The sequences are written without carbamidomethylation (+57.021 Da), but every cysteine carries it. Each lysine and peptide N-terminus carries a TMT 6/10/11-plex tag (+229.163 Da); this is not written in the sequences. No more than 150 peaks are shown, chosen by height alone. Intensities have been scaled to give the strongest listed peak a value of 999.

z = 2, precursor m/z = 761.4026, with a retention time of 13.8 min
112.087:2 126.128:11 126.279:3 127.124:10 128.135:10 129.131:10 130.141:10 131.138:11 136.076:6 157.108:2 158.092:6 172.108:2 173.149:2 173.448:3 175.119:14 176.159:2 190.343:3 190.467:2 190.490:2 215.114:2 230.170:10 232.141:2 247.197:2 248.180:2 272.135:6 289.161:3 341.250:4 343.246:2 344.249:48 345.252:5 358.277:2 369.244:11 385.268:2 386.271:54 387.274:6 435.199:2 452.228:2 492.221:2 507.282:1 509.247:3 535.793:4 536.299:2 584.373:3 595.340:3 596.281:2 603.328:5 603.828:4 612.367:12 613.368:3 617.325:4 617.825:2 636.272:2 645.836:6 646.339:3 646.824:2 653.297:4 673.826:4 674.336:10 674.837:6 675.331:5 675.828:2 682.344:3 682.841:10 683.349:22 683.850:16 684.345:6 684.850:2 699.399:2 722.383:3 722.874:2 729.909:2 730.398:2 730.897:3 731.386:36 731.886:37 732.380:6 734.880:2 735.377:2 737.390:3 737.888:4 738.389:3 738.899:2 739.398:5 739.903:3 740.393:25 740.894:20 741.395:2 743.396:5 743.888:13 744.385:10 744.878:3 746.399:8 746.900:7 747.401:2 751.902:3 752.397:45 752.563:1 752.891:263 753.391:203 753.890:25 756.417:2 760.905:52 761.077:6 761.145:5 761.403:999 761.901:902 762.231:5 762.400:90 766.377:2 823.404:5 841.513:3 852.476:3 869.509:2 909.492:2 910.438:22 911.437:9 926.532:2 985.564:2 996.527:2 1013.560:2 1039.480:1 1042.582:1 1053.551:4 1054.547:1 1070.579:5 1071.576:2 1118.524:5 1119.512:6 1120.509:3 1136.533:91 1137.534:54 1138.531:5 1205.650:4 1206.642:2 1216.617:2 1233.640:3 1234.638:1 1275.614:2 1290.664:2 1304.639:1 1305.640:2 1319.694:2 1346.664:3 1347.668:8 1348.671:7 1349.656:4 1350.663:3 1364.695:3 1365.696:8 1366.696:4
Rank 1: RPESGLGSGYGGR
Confidence in the match: 0.99
Chemical formula: C61[13C]4H105N20[15N]O21
Intensity explained: 85%
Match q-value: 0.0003
Precursor neutral mass: 1520.791 Da
Interpreted peaks: 112.087 imm R-NH3; 126.128 reporter ion; 127.124 reporter ion; 128.135 reporter ion; 129.131 reporter ion; 130.141 reporter ion; 131.138 reporter ion; 136.076 imm Y; 157.108 y1-H2O; 158.092 y1-NH3; 175.119 y1; 215.114 y2-NH3; 230.170 whole tag; 232.141 y2; 272.135 y3-NH3; 289.161 y3; 358.277 a1; 386.271 b1; 387.274 b1 iso1; 435.199 y4-NH3; 452.228 y4; 492.221 y5-NH3; 507.282 b8^2; 509.247 y5; 535.793 b9^2; 536.299 b9^2 iso1; 584.373 a3; 595.340 b3-NH3; 596.281 y6; 612.367 b3; 613.368 b3 iso1; 617.325 b10^2; 617.825 b10^2 iso1; 636.272 y7-NH3; 645.836 b11^2; 646.339 b11^2 iso1; 653.297 y7; 699.399 b4; 739.398 b5-NH3; 752.397 prec-H2O^2; 752.891 prec-NH3^2; 753.391 prec-NH3^2 iso1; 753.890 prec-NH3^2 iso2; 756.417 b5; 761.403 prec^2; 761.901 prec^2 iso1; 762.400 prec^2 iso2; 766.377 y8; 823.404 y9; 841.513 a6; 852.476 b6-NH3; 869.509 b6; 909.492 b7-NH3; 910.438 y10; 911.437 y10 iso1; 926.532 b7; 985.564 a8; 996.527 b8-NH3; 1013.560 b8; 1039.480 y11; 1042.582 a9; 1053.551 b9-NH3; 1054.547 b9-NH3 iso1; 1070.579 b9; 1071.576 b9 iso1; 1118.524 y12-H2O; 1119.512 y12-NH3; 1120.509 y12-NH3 iso1; 1136.533 y12; 1137.534 y12 iso1; 1138.531 y12 iso2; 1205.650 a10; 1216.617 b10-NH3; 1233.640 b10; 1234.638 b10 iso1; 1290.664 b11

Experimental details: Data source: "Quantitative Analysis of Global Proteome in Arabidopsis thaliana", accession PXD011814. The biological material was derived from Arabidopsis thaliana. The peptides come from proteins digested with trypsin. Mass spectrometer Q Exactive, fragmentation HCD.